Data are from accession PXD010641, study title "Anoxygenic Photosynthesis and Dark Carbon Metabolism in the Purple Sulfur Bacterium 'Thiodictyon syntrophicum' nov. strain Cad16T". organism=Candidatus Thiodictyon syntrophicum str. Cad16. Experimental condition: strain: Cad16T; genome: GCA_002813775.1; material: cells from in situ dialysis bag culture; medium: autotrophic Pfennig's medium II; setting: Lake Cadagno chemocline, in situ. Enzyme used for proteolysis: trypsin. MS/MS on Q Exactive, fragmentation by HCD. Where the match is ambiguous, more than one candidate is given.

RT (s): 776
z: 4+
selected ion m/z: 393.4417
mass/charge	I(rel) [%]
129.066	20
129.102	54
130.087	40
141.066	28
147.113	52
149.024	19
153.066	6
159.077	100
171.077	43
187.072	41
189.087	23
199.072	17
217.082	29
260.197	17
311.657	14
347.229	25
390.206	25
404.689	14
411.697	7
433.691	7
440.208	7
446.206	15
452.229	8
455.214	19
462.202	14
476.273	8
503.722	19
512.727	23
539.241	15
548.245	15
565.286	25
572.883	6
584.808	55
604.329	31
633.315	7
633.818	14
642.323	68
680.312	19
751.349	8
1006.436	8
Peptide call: TDADGVRHDGAESLK
ID confidence: very strong, 99%
Other candidates: n/a
Modifications: none
Formula: C63H103N21O26
Precursor mass error: -0.4 ppm
Explained intensity: 73%
Cleavages seen: 9 of 14
Protein match: Adenylyl-sulfate reductase subunit alpha (THSYN_16400, A0A2K8UBE1)
Taxon: Candidatus Thiodictyon
Order not shown by the fragments: T1-D2, G5-D9
Identified fragments: GA internal (129.07); y1-H2O+ (129.10); y1-NH3+ (130.09); y1+ (147.11); DA-CO internal (159.08); DA internal (187.07); a2+ (189.09); b2-H2O+ (199.07); b2+ (217.08); y2+ (260.20); y3+ (347.23); y11+++ (390.21); y13+++ (452.23); y4+ (476.27); b10-H2O++ (503.72); b10++ (512.73); b11-H2O++ (539.24); b11++ (548.25); y11++ (584.81); y6+ (604.33); y12-H2O++ (633.32); y12++ (642.32); b10-H2O+ (1006.44)